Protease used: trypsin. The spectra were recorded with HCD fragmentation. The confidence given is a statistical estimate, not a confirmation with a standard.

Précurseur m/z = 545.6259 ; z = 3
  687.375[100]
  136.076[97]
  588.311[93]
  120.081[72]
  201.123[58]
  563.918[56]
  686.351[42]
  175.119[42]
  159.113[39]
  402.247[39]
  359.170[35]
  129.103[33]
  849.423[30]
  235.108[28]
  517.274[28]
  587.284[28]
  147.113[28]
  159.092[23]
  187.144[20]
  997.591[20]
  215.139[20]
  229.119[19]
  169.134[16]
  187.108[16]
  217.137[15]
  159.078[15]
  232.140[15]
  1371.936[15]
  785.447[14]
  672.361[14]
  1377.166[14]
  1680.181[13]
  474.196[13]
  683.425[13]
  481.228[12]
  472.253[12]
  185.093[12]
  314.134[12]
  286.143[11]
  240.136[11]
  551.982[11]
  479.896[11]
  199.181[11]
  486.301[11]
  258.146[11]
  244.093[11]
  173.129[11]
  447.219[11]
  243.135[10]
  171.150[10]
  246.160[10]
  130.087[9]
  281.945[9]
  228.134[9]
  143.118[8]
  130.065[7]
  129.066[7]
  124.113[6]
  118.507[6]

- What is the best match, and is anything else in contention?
  DPNFLVYVVADQVR (prob. 99%)

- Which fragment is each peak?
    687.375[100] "y6"
  136.076[97] "immonium Y"
  588.311[93] "y5"
  120.081[72] "immonium F"
  201.123[58] "n/a"
  563.918[56] "n/a"
  686.351[42] "b6"
  175.119[42] "y1"
  159.113[39] "n/a"
  402.247[39] "y3"
  359.170[35] "int PNF"
  129.103[33] "n/a"
  849.423[30] "b7"
  235.108[28] "n/a"
  517.274[28] "y4"
  587.284[28] "b5"
  147.113[28] "n/a"
  159.092[23] "n/a"
  187.144[20] "n/a"
  997.591[20] "n/a"
  215.139[20] "n/a"
  229.119[19] "n/a"
  169.134[16] "n/a"
  187.108[16] "n/a"
  217.137[15] "n/a"
  159.078[15] "n/a"
  232.140[15] "n/a"
  1371.936[15] "n/a"
  785.447[14] "n/a"
  672.361[14] "n/a"
  1377.166[14] "n/a"
  1680.181[13] "n/a"
  474.196[13] "b4"
  683.425[13] "n/a"
  481.228[12] "n/a"
  472.253[12] "int PNFL"
  185.093[12] "a2"
  314.134[12] "n/a"
  286.143[11] "y5-17^2"
  240.136[11] "n/a"
  551.982[11] "n/a"
  479.896[11] "n/a"
  199.181[11] "n/a"
  486.301[11] "n/a"
  258.146[11] "n/a"
  244.093[11] "int DQ"
  173.129[11] "n/a"
  447.219[11] "n/a"
  243.135[10] "n/a"
  171.150[10] "n/a"
  246.160[10] "n/a"
  130.087[9] "n/a"
  281.945[9] "n/a"
  228.134[9] "int QV"
  143.118[8] "n/a"
  130.065[7] "n/a"
  129.066[7] "n/a"
  124.113[6] "n/a"
  118.507[6] "n/a"

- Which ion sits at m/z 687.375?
  Peak m/z 687.375 -> y6: the last 6 residues (VADQVR), charge 1+.

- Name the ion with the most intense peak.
  The ion y6 gives the peak at m/z 687.375; it corresponds to the last 6 residues (VADQVR), charge 1+.